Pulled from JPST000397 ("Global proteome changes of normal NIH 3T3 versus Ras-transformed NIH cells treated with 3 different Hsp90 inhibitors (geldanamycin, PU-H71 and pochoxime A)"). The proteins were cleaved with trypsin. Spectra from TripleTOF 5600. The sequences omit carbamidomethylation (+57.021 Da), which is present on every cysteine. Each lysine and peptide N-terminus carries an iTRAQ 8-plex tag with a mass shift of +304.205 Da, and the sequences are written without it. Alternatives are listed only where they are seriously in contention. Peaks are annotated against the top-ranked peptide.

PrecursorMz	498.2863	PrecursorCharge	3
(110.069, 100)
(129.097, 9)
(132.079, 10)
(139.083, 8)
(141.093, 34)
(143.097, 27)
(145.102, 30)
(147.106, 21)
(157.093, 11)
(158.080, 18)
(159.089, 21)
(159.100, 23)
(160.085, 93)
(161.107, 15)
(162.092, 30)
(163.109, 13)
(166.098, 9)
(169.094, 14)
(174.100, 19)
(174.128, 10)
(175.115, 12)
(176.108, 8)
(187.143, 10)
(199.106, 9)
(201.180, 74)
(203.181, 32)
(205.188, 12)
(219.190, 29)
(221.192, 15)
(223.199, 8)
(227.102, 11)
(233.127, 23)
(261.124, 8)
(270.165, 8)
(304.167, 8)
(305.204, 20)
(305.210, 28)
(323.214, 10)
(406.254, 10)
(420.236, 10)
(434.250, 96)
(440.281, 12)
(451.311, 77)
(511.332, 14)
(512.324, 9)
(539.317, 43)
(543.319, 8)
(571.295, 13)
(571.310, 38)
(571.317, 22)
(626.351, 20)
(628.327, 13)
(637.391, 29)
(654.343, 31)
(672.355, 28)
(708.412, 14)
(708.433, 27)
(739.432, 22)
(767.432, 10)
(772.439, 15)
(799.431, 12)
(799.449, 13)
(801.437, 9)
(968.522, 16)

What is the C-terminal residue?
Lysine (K)

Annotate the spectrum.
451.311 y1 +K, 637.391 y2 +W, 708.433 y3 +A, 434.250 b1 +E, 571.317 b2 +H, 672.355 b3 +T, 654.343 b3-H2O, 767.432 b4-H2O, 406.254 a1, 543.319 a2, 110.069 imm H, 159.089 imm W, 305.210 tag ion

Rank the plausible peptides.
EHTLAWK [fairly confident]

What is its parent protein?
Trifunctional purine biosynthetic protein adenosine-3 (Gart, Q64737), residues 14 to 20.

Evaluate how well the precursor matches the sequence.
Theory gives m/z 498.2959; the error is then -19.3 ppm.